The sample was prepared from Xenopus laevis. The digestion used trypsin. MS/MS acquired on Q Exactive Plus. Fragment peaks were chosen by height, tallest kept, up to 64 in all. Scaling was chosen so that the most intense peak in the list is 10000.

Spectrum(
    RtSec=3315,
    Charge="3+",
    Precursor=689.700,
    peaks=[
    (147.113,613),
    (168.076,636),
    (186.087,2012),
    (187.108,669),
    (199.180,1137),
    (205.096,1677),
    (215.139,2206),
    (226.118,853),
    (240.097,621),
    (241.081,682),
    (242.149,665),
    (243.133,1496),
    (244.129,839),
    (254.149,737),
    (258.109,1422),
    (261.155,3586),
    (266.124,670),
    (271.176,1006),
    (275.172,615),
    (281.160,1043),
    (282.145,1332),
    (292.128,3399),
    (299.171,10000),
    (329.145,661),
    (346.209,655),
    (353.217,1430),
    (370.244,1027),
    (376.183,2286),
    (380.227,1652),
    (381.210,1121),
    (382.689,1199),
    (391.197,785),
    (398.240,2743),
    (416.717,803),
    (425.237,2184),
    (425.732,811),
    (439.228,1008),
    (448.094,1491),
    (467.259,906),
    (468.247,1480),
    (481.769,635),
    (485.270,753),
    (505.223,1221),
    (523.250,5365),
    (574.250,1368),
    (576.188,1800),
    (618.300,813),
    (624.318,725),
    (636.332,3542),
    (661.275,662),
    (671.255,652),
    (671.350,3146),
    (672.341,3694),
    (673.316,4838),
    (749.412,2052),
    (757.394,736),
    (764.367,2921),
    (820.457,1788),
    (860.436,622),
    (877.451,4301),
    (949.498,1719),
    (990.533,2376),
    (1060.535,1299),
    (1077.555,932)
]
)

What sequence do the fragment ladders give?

The neutral mass calculated from the precursor m/z 689.700 and charge 3+ is 2066.078 Da.

The y series is read from the C-terminus and starts from water plus a proton (19.018):
y1 147.113: +128.095 = K
y2 261.155: +114.042 = N
y3 376.183: +115.028 = D
y4 523.250: +147.067 = F
y5 636.332: +113.082 = L/I
y6 749.412: +113.080 = L/I
y7 820.457: +71.045 = A
y8 949.498: +129.041 = E
y9 1077.555: +128.057 = Q
Step from the final y ion to the whole peptide (MH+): 989.53 = residues left unassigned

With a proton (1.007) as the starting point, the b ladder from the N-terminus reads:
b2 243.133: +242.126 = possibly E + L/I, or K + N (order not shown)
b? 764.367: +521.234 = residues left unassigned
b? 877.451: +113.084 = L/I
b? 990.533: +113.082 = L/I

Result: [gap 242.126][gap 521.234]LLQEALLFDNK, incomplete where a mass is shown. I and L are not distinguished.

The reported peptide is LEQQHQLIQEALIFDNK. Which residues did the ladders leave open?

242.126 Da is LE, whose residues add up to 242.127.
521.234 Da is QQHQ, whose residues add up to 521.235.
The peptide's calculated mass is 2066.080 Da.

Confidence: 0.99
Marked peaks:
y1 147.113
y2 261.155
y3 376.183
y4 523.250
y5 636.332
y6 749.412
y7 820.457
y8 949.498
y9 1077.555
b2 243.133
b6 764.367
b6++ 382.689
b7 877.451
b7++ 439.228
b8 990.533
b10++ 624.318
y2-NH3 244.129
y9-NH3 1060.535
b5-H2O 618.300
a2 215.139
int QEA 329.145